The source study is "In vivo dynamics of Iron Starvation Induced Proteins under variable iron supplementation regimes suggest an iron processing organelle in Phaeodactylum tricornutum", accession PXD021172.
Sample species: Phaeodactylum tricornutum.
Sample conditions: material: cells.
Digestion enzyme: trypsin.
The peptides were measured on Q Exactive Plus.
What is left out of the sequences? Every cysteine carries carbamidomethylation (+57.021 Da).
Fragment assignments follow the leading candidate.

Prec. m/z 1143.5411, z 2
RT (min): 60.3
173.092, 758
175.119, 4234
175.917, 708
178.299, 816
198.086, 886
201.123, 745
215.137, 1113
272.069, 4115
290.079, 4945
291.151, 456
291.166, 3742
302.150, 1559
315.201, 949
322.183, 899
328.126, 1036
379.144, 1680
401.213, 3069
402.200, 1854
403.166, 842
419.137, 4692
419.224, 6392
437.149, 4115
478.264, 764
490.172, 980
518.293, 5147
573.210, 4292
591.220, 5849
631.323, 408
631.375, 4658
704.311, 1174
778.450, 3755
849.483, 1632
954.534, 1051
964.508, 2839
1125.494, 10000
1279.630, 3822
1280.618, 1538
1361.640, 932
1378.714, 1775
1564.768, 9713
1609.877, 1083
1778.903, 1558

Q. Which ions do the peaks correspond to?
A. 291.166 is y3, 419.224 is y4, 518.293 is y5, 631.375 is y6, 778.450 is y7, 849.483 is y8, 964.508 is y9, 1279.630 is y12, 1378.714 is y13, 1564.768 is y15, 1778.903 is y17, 290.079 is b2, 437.149 is b3, 401.213 is y4-H2O, 402.200 is y4-NH3, 272.069 is b2-H2O, 419.137 is b3-H2O, 490.172 is b4-H2O, 591.220 is b5-H2O, 704.311 is b6-H2O, 173.092 is internal-AT, 215.137 is internal-TI, 379.144 is internal-CFA

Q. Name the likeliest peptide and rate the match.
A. ECFATIGEVSNNDAFLVQSGK
Certainty: confident, 99%

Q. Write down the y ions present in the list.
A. y3, y4, y5, y6, y7, y8, y9, y12, y13, y15 and y17.

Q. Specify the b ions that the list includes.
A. b2 and b3.

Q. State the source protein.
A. Large ribosomal subunit protein uL2c (rpl2, A0T0I1), residues 187 to 207.